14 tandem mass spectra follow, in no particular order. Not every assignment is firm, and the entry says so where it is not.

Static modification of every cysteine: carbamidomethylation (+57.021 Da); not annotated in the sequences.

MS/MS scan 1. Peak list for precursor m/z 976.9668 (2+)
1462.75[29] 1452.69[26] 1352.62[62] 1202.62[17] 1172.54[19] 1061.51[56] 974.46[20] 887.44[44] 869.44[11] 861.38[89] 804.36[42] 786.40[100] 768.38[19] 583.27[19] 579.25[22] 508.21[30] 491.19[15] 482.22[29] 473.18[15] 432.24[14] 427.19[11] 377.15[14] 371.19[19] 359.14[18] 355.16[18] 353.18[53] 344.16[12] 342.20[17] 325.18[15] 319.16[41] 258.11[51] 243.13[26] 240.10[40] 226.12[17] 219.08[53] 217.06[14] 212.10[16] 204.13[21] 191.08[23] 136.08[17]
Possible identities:
1. EQLEVYQSLGPQACSNK picked at isotope +2 (0.99)
Modifications: only the fixed ones; Chemical formula: C82H131N23O30S; Intensity explained: 53%; Bonds covered: 9 of 16
Peak identities: {"imm Y": 136.08, "internal PQ": 226.12, "b2-18": 240.10, "internal LE": 243.13, "b2": 258.11, "internal LEV": 342.20, "b3-18": 353.18, "b3": 371.19, "b4-18": 482.22, "y4-17": 491.19, "y4": 508.21, "y5": 579.25, "y7": 804.36, "y8": 861.38, "y9": 974.46, "y10": 1061.51, "y11-17": 1172.54, "y12": 1352.62}

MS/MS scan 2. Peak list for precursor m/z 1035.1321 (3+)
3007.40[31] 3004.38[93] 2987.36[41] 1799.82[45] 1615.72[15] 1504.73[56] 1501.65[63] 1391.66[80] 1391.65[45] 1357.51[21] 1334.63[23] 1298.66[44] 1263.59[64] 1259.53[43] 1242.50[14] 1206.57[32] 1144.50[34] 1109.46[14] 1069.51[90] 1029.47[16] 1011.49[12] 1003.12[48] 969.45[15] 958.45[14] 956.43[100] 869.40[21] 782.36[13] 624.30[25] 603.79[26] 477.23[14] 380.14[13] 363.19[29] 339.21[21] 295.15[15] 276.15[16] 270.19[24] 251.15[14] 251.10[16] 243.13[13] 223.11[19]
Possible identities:
1. RLS[+79.9663]ENSCSLDDLEIGAGHLSSSAFNSEK (0.50)
2. RLSENS[+79.9663]CSLDDLEIGAGHLSSSAFNSEK (0.30)
3. RLSENSCS[+79.9663]LDDLEIGAGHLSSSAFNSEK (0.15)
Protein: LIM domain and actin-binding protein 1 (Lima1, F1LR10); Location: 223-250
Peak identities under the best match: {"internal LE": 243.13, "internal HL": 251.15, "b2": 270.19, "y2": 276.15, "b3-98": 339.21, "y3": 363.19, "y4": 477.23, "y11^2+": 603.79, "y5": 624.30, "y7": 782.36, "y8": 869.40, "y9": 956.43, "b9-98": 1029.47, "y10": 1069.51, "b10-98": 1144.50, "y11": 1206.57, "b11-98": 1259.53, "y12": 1263.59, "y13": 1334.63, "b11": 1357.51, "y14": 1391.66, "b13-98": 1501.65, "y15": 1504.73, "b17-98": 1799.82}

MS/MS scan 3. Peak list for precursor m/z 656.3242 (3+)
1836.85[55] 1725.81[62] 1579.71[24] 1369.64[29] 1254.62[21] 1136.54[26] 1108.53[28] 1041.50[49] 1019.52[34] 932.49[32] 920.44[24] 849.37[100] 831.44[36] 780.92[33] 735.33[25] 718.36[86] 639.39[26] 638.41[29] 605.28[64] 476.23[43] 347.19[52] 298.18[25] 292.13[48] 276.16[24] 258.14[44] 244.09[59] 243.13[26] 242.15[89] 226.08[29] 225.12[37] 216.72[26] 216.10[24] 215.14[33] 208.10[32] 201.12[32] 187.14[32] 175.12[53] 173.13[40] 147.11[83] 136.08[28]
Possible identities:
1. LQNELDNVSTLLEEAEK + a sodium ion in place of a proton (+21.982 Da) (site open) (0.90)
Protein: Myosin-10 (Myh10, Q9JLT0); Location: 1285-1301
Peak identities: {"y1": 147.11, "internal TL-28": 187.14, "internal TL": 215.14, "internal NE-28": 216.10, "b2-17": 225.12, "internal NE-18": 226.08, "b2": 242.15, "internal EL": 243.13, "internal NE": 244.09, "y2-18": 258.14, "y2": 276.16, "y3": 347.19, "y4": 476.23, "y5": 605.28, "y6": 718.36, "b6": 735.33, "y7": 831.44, "b7": 849.37, "y8": 932.49, "y9": 1019.52, "y12": 1369.64, "y15": 1725.81, "y16-17": 1836.85}

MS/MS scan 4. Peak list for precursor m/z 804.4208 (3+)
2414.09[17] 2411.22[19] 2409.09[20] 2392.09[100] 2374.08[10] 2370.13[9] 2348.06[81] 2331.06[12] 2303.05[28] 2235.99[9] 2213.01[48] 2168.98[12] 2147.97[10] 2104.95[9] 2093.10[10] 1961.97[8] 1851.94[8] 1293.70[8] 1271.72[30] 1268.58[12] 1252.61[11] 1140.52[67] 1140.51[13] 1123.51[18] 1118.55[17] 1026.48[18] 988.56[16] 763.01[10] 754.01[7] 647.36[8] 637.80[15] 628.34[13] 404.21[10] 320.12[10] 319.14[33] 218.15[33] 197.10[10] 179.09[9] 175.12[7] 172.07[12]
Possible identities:
1. NGFIQSLKDDPSVSKEILAEAK, carrying a sodium ion in place of a proton (+21.982 Da) at an undetermined site (0.40)
2. anything else (0.60)
Peak identities: {"b2": 172.07, "y2": 218.15, "b3": 319.14, "y9": 988.56, "b10-17": 1123.51, "b10": 1140.52, "y12": 1271.72, "y17": 1851.94, "y19": 2093.10}

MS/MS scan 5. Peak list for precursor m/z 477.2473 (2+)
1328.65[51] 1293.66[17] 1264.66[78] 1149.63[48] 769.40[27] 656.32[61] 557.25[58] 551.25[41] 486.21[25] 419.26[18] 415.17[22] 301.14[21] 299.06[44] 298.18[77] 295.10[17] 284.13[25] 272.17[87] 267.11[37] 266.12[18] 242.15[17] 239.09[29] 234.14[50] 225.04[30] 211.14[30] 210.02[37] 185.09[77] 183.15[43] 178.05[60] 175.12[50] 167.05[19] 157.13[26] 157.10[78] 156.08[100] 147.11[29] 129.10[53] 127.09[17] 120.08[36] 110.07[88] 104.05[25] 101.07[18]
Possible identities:
1. SPLVAAMQH (0.99)
Modifications: none; Chemical formula: C41H68N12O12S; Intensity explained: 49%; Bonds covered: 7 of 8
Peak identities: {"imm Q": 101.07, "imm M": 104.05, "imm H": 110.07, "y1": 156.08, "a2": 157.10, "internal PL-28": 183.15, "b2": 185.09, "internal PL": 211.14, "internal VAA": 242.15, "y2-18": 266.12, "y2-17": 267.11, "y2": 284.13, "b3": 298.18, "y3": 415.17, "y4": 486.21, "y5": 557.25, "y6": 656.32, "y7": 769.40}

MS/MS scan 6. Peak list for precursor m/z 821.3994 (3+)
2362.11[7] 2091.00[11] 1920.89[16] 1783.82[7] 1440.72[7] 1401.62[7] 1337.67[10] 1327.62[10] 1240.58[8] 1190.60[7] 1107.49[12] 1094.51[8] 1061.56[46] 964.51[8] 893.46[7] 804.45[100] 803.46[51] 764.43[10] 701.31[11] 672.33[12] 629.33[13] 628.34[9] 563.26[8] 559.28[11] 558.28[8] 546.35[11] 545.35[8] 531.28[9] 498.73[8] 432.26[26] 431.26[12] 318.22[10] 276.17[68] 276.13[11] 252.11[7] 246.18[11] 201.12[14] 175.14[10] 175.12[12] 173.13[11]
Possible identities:
1. VSGQGLHEGHTFEPAEFIIDTR, carrying a sodium ion in place of a proton (+21.982 Da) at an undetermined site (0.90)
Protein: Filamin A (Flna, A0A8I5ZV49); Location: 2052-2073
Peak identities: {"y1": 175.12, "y2": 276.17, "y9^2+": 531.28, "b11^2+": 563.26, "b13^2+": 701.31, "y6": 764.43, "y7": 893.46, "y8": 964.51, "y9": 1061.56, "b11-18": 1107.49, "y10": 1190.60, "y11": 1337.67, "b13": 1401.62, "y15": 1783.82, "y16": 1920.89, "y18": 2091.00}

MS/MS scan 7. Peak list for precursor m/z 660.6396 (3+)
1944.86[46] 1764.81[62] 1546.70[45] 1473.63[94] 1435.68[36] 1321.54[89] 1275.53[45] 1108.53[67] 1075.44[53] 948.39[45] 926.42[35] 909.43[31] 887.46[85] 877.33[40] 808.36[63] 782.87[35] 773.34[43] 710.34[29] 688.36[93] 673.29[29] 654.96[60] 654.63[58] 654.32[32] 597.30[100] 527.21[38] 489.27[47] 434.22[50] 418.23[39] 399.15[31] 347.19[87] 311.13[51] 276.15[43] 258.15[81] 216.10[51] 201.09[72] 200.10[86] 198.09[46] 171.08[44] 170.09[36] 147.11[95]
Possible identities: unidentified

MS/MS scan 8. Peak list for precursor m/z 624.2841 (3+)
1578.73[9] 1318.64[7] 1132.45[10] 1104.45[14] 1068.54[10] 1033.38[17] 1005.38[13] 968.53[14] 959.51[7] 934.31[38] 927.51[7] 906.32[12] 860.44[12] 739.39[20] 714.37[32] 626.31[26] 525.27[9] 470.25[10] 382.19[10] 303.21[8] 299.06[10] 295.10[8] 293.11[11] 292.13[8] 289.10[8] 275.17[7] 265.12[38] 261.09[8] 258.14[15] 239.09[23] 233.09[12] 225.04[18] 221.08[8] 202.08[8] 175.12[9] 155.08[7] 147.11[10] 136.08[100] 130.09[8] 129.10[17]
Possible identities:
1. YEMEETEVVITSYQK + a sodium ion in place of a proton (+21.982 Da) (site open) (0.90)
Protein: Non-muscle caldesmon (Cald1, Q62736); Location: 154-168
Peak identities: {"y1-18": 129.10, "y1-17": 130.09, "imm Y": 136.08, "y1": 147.11, "internal EM-28": 233.09, "y2-17": 258.14, "internal EM": 261.09, "a2": 265.12, "y2": 275.17, "internal YQ": 292.13, "b2": 293.11, "y4": 525.27, "y5": 626.31, "y6": 739.39, "a7": 906.32, "b7": 934.31, "a8": 1005.38, "b8": 1033.38, "a9": 1104.45, "b9": 1132.45, "y11": 1318.64, "y13": 1578.73}

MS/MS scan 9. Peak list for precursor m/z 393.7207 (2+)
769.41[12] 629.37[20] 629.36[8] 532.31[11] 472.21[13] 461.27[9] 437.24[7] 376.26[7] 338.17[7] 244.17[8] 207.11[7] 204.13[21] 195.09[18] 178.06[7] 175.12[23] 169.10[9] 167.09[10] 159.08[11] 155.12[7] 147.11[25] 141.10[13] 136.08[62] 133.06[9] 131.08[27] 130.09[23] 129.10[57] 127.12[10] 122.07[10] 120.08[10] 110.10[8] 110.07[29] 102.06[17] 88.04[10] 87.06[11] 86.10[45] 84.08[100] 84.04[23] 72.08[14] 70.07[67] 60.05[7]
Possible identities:
1. [+26.0157]-KAEVEGK (0.40)
2. anything else (0.60)
Peak identities: {"imm V": 72.08, "imm E-18": 84.04, "imm K-17": 84.08, "imm E": 102.06, "a1": 127.12, "y1-18": 129.10, "y1-17": 130.09, "y1": 147.11, "b1": 155.12, "y2": 204.13, "b3-17": 338.17, "b4-17": 437.24}

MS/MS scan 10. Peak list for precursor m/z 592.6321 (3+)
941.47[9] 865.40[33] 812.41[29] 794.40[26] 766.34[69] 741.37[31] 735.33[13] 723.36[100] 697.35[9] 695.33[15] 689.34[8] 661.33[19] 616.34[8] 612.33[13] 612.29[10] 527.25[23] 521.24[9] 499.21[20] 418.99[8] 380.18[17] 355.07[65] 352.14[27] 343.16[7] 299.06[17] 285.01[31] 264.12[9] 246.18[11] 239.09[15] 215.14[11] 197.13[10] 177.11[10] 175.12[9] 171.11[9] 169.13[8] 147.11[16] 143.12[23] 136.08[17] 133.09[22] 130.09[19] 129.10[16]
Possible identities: no peptide assigned

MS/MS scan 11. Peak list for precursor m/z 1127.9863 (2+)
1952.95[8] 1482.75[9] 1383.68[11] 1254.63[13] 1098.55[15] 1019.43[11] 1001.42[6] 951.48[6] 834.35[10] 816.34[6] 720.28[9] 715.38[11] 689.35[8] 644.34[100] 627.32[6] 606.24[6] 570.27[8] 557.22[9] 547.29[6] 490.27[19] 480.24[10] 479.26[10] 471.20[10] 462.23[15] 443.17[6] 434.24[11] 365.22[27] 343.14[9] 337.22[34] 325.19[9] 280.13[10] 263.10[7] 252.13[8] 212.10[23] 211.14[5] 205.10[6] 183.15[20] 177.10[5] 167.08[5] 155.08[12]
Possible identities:
1. NPTDEYLDAMM[+15.9949]NEAPGPINF (0.45)
2. NPTDEYLDAM[+15.9949]MNEAPGPINF (0.40)
Peak identities under the best match: {"internal PG": 155.08, "internal PI-28": 183.15, "internal PI": 211.14, "b2": 212.10, "internal PGP": 252.13, "y2-17": 263.10, "y2": 280.13, "internal PIN": 325.19, "internal PGPI": 365.22, "internal PGPIN": 479.26, "y4": 490.27, "y5": 547.29, "b5": 557.22, "internal PTDEY": 606.24, "y6-17": 627.32, "y6": 644.34, "y7": 715.38, "b6": 720.28, "b7-17": 816.34, "b9-18": 1001.42, "b9": 1019.43}

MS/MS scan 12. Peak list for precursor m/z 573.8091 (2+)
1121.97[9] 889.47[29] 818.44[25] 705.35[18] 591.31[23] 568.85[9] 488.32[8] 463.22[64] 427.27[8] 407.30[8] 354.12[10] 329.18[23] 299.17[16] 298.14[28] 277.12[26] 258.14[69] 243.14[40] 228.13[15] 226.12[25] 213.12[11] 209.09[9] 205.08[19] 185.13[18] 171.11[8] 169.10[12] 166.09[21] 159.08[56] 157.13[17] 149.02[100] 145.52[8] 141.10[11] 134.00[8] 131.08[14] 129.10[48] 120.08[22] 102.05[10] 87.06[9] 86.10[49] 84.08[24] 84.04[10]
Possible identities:
1. TGVAINKPAEF (0.99)
Modifications: none; Chemical formula: C52H83N13O16; Intensity explained: 71%; Bonds covered: 7 of 10; Protein: Filamin A (Flna, A0A8I5ZV49); Location: 685-695
Peak identities: {"imm E-18": 84.04, "imm K-17": 84.08, "imm L/I": 86.10, "imm N": 87.06, "imm E": 102.05, "imm F": 120.08, "a2": 131.08, "internal PA-28": 141.10, "internal AI-28": 157.13, "b2": 159.08, "y1": 166.09, "internal PA": 169.10, "internal VA": 171.11, "internal AI": 185.13, "internal IN": 228.13, "internal NK": 243.14, "b3": 258.14, "y2-18": 277.12, "internal PAE": 298.14, "internal AIN": 299.17, "b4": 329.18, "internal AINK": 427.27, "y4": 463.22, "y5": 591.31, "y6": 705.35, "y7": 818.44, "y8": 889.47}

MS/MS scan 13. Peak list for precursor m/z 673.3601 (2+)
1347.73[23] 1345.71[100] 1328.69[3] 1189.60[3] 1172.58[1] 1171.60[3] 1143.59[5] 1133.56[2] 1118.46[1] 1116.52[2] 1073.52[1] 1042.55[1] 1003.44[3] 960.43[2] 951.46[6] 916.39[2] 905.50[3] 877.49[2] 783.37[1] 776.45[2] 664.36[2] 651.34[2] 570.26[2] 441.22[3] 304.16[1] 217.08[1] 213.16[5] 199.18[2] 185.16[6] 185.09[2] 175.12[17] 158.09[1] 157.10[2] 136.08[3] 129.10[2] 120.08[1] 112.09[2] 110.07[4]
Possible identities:
1. IVITVVEEHER + a sodium ion in place of a proton (+21.982 Da) (site open) (0.90)
Peak identities: {"imm H": 110.07, "imm R-17": 112.09, "y1-17": 158.09, "y1": 175.12, "a2": 185.16, "b2": 213.16, "y2": 304.16, "y3": 441.22, "y4": 570.26, "b7": 776.45, "a8": 877.49, "b8": 905.50, "y8-17": 1003.44, "b9": 1042.55, "y9": 1133.56, "a10": 1143.59, "b10": 1171.60, "precursor": 1345.71}

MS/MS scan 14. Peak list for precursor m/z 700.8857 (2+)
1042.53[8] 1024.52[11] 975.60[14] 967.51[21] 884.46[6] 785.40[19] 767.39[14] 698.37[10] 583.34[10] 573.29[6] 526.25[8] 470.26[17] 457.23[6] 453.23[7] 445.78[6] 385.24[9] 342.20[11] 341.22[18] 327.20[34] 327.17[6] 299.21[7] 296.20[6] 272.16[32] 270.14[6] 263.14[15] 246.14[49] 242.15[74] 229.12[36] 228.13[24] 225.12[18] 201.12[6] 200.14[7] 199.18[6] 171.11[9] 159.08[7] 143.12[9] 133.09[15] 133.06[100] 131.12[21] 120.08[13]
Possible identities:
1. LQVELDSVTGLLN (0.99)
Modifications: none; Chemical formula: C61H105N15O22; Intensity explained: 76%; Bonds covered: 10 of 12; Protein: Myosin-9 (Myh9, Q62812); Location: 1278-1290
Peak identities: {"y1": 133.06, "internal GL-28": 143.12, "internal TG": 159.08, "internal GL": 171.11, "internal VT": 201.12, "b2-17": 225.12, "y2-18": 228.13, "y2-17": 229.12, "b2": 242.15, "y2": 246.14, "internal TGL": 272.16, "b3": 341.22, "y3-17": 342.20, "internal TGLL": 385.24, "b4-17": 453.23, "internal VELD": 457.23, "b4": 470.26, "b5": 583.34, "b6": 698.37, "b7-18": 767.39, "b7": 785.40, "b8": 884.46, "b9-18": 967.51, "b10-18": 1024.52, "b10": 1042.53}

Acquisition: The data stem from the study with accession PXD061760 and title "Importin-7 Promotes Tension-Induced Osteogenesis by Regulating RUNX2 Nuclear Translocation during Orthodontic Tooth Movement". Sample species: Rattus norvegicus. The sample was digested using trypsin. The mass spectrometer was Q Exactive. Peaks come from MaxQuant's processed lists, in which most multiply charged fragments are given as 1+.